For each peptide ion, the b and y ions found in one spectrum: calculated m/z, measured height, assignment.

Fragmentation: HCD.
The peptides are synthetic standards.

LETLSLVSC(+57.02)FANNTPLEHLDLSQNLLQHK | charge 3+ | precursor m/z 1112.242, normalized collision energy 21
243.134;944(b(2)) 344.182;1383(b(3))
457.266;480(b(4)) 544.298;1259(b(5))
657.382;1840(b(6)) 723.397;488(y(12)++)
756.450;2925(b(7)) 843.482;327(b(8))
892.986;3323(y(15)++) 943.510;1158(y(16)++)
967.532;449(y(8)) 1000.532;1140(y(17)++)
1057.553;1947(y(18)++) 1080.616;1027(y(9))
1093.072;1371(y(19)++) 1166.606;2114(y(20)++)
1195.643;335(y(10)) 1221.618;351(b(11))
1246.621;2712(y(21)++) 1290.137;10000(y(22)++)
1339.671;4717(y(23)++) 1396.213;1691(y(24)++)
1439.729;1560(y(25)++)

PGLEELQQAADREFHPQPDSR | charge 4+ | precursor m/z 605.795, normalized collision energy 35
155.081;5044(b(2)) 175.119;1151(y(1))
237.619;139(y(4)++) 262.151;10000(y(2))
268.166;1700(b(3)) 350.175;3870(y(6)++)
397.208;1255(b(4)) 418.704;341(y(7)++)
423.543;139(y(10)+++) 474.231;5654(y(4))
492.238;651(y(8)++) 526.251;883(b(5))
574.613;182(b(15)+++) 594.615;348(y(15)+++)
602.289;875(y(5)) 632.310;963(y(16)+++)
634.810;720(y(10)++) 639.335;517(b(6))
649.650;453(b(17)+++) 675.324;724(y(17)+++)
692.324;276(y(11)++) 699.342;3745(y(6))
718.338;955(y(18)+++) 719.352;1349(b(13)++)
720.343;735(b(19)+++) 727.842;691(y(12)++)
756.033;654(y(19)+++) 763.361;1212(y(13)++)
767.393;444(b(7)) 775.040;1462(y(20)+++)
792.886;490(b(14)++) 827.390;1259(y(14)++)
836.401;263(y(7)) 861.416;1290(b(15)++)
891.419;791(y(15)++) 947.961;665(y(16)++)
1012.483;480(y(17)++) 1077.004;316(y(18)++)
1584.765;261(b(14))

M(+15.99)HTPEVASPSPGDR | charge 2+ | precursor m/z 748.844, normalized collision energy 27
175.119;449(y(1)) 285.102;5234(b(2))
386.149;4963(b(3)) 444.220;461(y(4))
628.305;945(y(6)) 675.326;330(y(13)++)
715.337;743(y(7)) 786.374;1169(y(8))
869.382;388(b(8)) 885.442;468(y(9))
1053.467;255(b(10)) 1111.538;10000(y(11))
1212.585;2627(y(12))